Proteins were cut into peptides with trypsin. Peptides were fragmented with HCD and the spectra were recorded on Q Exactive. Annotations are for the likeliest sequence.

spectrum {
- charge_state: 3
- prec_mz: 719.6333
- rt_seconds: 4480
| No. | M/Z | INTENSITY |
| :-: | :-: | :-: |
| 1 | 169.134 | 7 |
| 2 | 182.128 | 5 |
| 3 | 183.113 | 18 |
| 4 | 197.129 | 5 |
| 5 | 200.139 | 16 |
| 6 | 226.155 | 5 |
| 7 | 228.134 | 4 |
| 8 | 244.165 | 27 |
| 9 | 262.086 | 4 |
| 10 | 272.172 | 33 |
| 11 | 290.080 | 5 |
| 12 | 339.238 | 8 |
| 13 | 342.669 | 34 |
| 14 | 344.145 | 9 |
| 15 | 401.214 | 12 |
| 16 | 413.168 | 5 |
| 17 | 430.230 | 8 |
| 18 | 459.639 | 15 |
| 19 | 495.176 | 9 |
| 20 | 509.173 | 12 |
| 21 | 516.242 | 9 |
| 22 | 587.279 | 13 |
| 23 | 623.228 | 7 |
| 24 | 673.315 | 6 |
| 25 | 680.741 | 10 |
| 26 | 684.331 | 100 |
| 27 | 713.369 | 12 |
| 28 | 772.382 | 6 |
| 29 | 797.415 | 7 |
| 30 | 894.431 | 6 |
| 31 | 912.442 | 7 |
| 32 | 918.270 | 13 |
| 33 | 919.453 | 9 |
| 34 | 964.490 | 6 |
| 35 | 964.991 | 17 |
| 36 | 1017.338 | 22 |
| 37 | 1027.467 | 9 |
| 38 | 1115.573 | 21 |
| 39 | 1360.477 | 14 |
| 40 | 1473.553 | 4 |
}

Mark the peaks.
272.172 = y2, 401.214 = y3, 516.242 = y4, 587.279 = y5, 684.331 = y6, 342.669 = y6++, 797.415 = y7, 912.442 = y8, 1027.467 = y9, 290.080 = b2, 918.270 = b7, 459.639 = b7++, 1017.338 = b8, 509.173 = b8++, 623.228 = b10++, 1360.477 = b11, 680.741 = b11++, 1473.553 = b12, 894.431 = y8-H2O, 262.086 = a2, 344.145 = internal-EDV, 413.168 = internal-PADE

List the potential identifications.
C[Carbamidomethyl]EC[Carbamidomethyl]SHEDVLDDLPADEPR, 99%

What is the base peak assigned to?
m/z 684.331 = y6; the last 6 residues (PADEPR), charge 1+.

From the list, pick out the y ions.
y2, y3, y4, y5, y6, y7, y8 and y9.